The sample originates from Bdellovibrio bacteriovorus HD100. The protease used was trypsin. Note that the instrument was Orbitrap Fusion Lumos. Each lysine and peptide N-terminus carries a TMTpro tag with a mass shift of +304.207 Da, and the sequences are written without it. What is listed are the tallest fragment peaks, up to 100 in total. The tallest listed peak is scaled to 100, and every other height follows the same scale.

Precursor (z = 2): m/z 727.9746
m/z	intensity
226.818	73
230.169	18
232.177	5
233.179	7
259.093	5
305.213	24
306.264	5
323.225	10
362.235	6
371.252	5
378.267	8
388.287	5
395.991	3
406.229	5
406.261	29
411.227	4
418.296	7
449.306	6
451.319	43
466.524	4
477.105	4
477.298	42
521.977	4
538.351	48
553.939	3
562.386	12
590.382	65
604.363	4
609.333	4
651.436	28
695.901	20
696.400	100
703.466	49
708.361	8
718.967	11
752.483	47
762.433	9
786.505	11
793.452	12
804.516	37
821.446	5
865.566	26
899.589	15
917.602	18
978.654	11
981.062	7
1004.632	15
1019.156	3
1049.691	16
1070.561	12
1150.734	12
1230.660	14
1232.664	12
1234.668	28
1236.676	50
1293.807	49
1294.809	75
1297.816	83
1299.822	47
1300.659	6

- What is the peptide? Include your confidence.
  * TALLTLSK (confidence 99%)

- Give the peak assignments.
  305.213 -> cleaved tag, 378.267 -> a1, 406.261 -> b1, 449.306 -> a2, 451.319 -> y1, 477.298 -> b2, 538.351 -> y2, 562.386 -> a3, 590.382 -> b3, 651.436 -> y3, 703.466 -> b4, 718.967 -> prec-H2O(2+), 752.483 -> y4, 786.505 -> b5-H2O, 804.516 -> b5, 865.566 -> y5, 899.589 -> b6-H2O, 917.602 -> b6, 978.654 -> y6, 1004.632 -> b7, 1049.691 -> y7

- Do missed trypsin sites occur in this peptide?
  No, none.

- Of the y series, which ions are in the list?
  y1, y2, y3, y4, y5, y6 and y7.

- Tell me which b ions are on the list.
  b1, b2, b3, b4, b5, b6 and b7.